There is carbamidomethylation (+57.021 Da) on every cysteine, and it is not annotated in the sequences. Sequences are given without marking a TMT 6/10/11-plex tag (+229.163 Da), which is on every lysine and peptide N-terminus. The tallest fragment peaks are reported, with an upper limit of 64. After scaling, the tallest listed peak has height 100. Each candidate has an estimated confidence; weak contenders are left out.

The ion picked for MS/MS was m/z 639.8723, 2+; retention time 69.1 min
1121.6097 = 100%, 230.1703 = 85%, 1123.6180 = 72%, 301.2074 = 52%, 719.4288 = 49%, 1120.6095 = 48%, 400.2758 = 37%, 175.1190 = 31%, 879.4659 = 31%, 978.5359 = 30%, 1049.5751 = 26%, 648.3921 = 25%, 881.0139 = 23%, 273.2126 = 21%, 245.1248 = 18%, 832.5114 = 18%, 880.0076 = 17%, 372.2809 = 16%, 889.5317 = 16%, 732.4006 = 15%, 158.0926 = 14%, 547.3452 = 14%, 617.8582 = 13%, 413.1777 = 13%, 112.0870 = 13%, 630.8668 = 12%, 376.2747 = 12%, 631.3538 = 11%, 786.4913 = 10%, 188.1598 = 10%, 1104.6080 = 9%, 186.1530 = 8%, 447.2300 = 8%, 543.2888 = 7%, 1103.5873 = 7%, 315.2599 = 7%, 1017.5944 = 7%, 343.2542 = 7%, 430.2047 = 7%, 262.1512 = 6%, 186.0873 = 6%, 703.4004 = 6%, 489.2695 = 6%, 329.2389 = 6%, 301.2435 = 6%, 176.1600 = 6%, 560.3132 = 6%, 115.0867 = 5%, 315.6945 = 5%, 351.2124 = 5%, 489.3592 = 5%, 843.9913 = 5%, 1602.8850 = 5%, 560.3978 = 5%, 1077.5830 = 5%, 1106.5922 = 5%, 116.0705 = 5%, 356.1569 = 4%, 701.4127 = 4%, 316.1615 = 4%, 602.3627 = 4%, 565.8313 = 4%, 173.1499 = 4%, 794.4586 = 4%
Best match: AVFTALGQSR, confident, 99%
Formula: C54[13C]4H96N15[15N]O16
Precursor mass error: +0.4 ppm
Interpreted peaks:
1121.6097 = 100% ?, 230.1703 = 85% cleaved tag, 1123.6180 = 72% ?, 301.2074 = 52% b1, 719.4288 = 49% b5, 1120.6095 = 48% ?, 400.2758 = 37% b2, 175.1190 = 31% y1, 879.4659 = 31% y8, 978.5359 = 30% y9, 1049.5751 = 26% ?, 648.3921 = 25% b4, 881.0139 = 23% ?, 273.2126 = 21% a1, 245.1248 = 18% y2-NH3, 832.5114 = 18% b6, 880.0076 = 17% ?, 372.2809 = 16% a2, 889.5317 = 16% b7, 732.4006 = 15% y7, 158.0926 = 14% y1-NH3, 547.3452 = 14% b3, 617.8582 = 13% ?, 413.1777 = 13% ?, 112.0870 = 13% immonium R-NH3, 630.8668 = 12% prec-H2O++, 376.2747 = 12% ?, 631.3538 = 11% y6, 786.4913 = 10% ?, 188.1598 = 10% ?, 1104.6080 = 9% ?, 186.1530 = 8% ?, 447.2300 = 8% y4, 543.2888 = 7% y5-NH3, 1103.5873 = 7% ?, 315.2599 = 7% ?, 1017.5944 = 7% b8, 343.2542 = 7% ?, 430.2047 = 7% y4-NH3, 262.1512 = 6% y2, 186.0873 = 6% int GQ, 703.4004 = 6% ?, 489.2695 = 6% ?, 329.2389 = 6% ?, 301.2435 = 6% ?, 176.1600 = 6% ?, 560.3132 = 6% y5, 115.0867 = 5% ?, 315.6945 = 5% ?, 351.2124 = 5% ?, 489.3592 = 5% ?, 843.9913 = 5% ?, 1602.8850 = 5% ?, 560.3978 = 5% ?, 1077.5830 = 5% ?, 1106.5922 = 5% ?, 116.0705 = 5% ?, 356.1569 = 4% ?, 701.4127 = 4% b5-H2O, 316.1615 = 4% ?, 602.3627 = 4% ?, 565.8313 = 4% ?, 173.1499 = 4% ?, 794.4586 = 4% ?

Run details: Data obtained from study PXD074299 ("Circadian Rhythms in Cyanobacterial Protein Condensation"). The sample was sourced from Synechococcus elongatus PCC 7942 = FACHB-805. Recorded for this sample: strain: PCC 7942; time: dusk; extract: insoluble pellet fraction. Cleavage enzyme: trypsin. Fragmentation: HCD; instrument: Orbitrap Fusion Lumos.